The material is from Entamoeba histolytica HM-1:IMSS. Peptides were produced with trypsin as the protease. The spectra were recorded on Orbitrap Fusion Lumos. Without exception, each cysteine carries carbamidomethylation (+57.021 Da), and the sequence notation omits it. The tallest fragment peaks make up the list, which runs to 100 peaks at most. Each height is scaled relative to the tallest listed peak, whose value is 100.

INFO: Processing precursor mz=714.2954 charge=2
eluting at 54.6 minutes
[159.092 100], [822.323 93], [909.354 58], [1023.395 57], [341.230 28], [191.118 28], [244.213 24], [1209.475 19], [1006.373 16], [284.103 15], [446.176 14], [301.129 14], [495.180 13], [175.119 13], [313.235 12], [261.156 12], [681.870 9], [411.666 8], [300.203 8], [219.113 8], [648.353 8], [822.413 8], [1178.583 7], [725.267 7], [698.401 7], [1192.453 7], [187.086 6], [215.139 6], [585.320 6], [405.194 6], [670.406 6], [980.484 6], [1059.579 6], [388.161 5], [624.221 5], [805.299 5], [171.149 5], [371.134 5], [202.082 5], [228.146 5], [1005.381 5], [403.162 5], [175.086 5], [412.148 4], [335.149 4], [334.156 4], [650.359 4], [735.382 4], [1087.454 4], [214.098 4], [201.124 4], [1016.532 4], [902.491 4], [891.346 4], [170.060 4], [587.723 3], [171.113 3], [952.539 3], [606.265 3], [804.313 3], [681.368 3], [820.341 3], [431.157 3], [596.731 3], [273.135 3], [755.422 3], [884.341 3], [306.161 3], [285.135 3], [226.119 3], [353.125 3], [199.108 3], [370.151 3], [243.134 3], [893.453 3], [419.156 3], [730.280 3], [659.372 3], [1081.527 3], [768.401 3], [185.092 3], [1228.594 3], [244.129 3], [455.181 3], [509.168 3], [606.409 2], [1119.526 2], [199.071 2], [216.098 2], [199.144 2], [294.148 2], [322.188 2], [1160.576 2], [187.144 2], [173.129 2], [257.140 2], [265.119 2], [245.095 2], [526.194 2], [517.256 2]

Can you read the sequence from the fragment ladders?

A precursor at m/z 714.2954 with charge 2+ means a neutral mass of 1426.576 Da.

Here is the y series, read from the C-terminus and starting from water plus a proton (19.018):
y1 175.119: +156.101 = R
y2 335.149: +160.030 = C(+57.02)
y3 495.180: +160.031 = C(+57.02)
y4 624.221: +129.041 = E
y5 725.267: +101.046 = T
y6 822.323: +97.056 = P
y7 909.354: +87.031 = S
y8 1023.395: +114.041 = N
y9 1209.475: +186.080 = W
Subtract the last y ion from the whole peptide (MH+): 218.11 = a gap (could be A + F, in either order)

b ions, from the N-terminus, starting at a proton (1.007):
b2 219.113: +218.106 = a gap (could be A + F, in either order)
b3 405.194: +186.081 = W
b5 606.265: +201.071 = a gap (could be N + S, in either order)

Sequence with mass gaps: {218.106}WNSPTECCR.

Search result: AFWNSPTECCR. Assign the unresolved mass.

218.106: AF, 218.106 by calculation
The peptide's calculated mass is 1426.576 Da.

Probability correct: 99%
Ions assigned:
- 159.092: imm. W
- 171.113: internal-PT-CO
- 175.119: y1
- 185.092: internal-SP
- 191.118: a2
- 199.108: internal-PT
- 202.082: internal-NS
- 219.113: b2
- 273.135: internal-WN-CO
- 301.129: internal-WN
- 306.161: internal-FW-CO
- 334.156: internal-FW
- 335.149: y2
- 370.151: internal-WNS-H2O
- 388.161: internal-WNS
- 405.194: b3
- 411.666: y6++
- 446.176: y7-H2O++
- 455.181: y7++
- 495.180: y3
- 596.731: y9-NH3++
- 606.265: b5
- 624.221: y4
- 725.267: y5
- 804.313: y6-H2O
- 805.299: y6-NH3
- 822.323: y6
- 891.346: y7-H2O
- 909.354: y7
- 1005.381: y8-H2O
- 1006.373: y8-NH3
- 1023.395: y8
- 1192.453: y9-NH3
- 1209.475: y9